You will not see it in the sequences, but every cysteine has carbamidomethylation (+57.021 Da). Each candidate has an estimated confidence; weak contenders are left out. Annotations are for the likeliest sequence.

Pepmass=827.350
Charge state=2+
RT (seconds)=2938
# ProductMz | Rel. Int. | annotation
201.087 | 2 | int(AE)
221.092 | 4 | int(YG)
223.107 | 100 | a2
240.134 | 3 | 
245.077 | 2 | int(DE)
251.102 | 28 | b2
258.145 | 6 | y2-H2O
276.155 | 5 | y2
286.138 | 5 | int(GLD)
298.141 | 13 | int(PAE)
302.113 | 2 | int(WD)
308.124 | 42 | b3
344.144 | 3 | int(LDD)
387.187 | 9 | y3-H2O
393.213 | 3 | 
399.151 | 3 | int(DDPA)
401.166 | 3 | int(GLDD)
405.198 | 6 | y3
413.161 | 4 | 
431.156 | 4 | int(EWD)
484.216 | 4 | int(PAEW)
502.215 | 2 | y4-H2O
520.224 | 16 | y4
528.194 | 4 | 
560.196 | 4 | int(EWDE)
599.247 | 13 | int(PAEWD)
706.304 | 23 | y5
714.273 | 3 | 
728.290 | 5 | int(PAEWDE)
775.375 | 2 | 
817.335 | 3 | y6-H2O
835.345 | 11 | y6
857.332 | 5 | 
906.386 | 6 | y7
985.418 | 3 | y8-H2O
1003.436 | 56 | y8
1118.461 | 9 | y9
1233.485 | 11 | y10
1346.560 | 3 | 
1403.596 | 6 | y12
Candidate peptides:
#1 SYGLDDPAEWDEEK (secure, 99%)
Modified residues: none | Elemental formula: C72H100N16O29 | Calculated mass: 1652.6842 Da | Explained intensity: 94% | Cleavages seen: 11 of 13 | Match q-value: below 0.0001 | Residues whose order the peaks leave open: S1-Y2, E13-K14

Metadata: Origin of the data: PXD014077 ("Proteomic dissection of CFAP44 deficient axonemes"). In terms of species, the sample is from Leishmania mexicana MHOM/GT/2001/U1103. Sample details: strain: MHOM/GT/2001/U1103 Cas9 T7; material: flagellar skeletons (axonemes) of promastigotes; genotype: parental (Cas9 T7); extract: detergent- and salt-insoluble flagellar skeleton fraction. Proteins were cut into peptides with trypsin. Peptides were fragmented with HCD and the spectra were recorded on Q Exactive.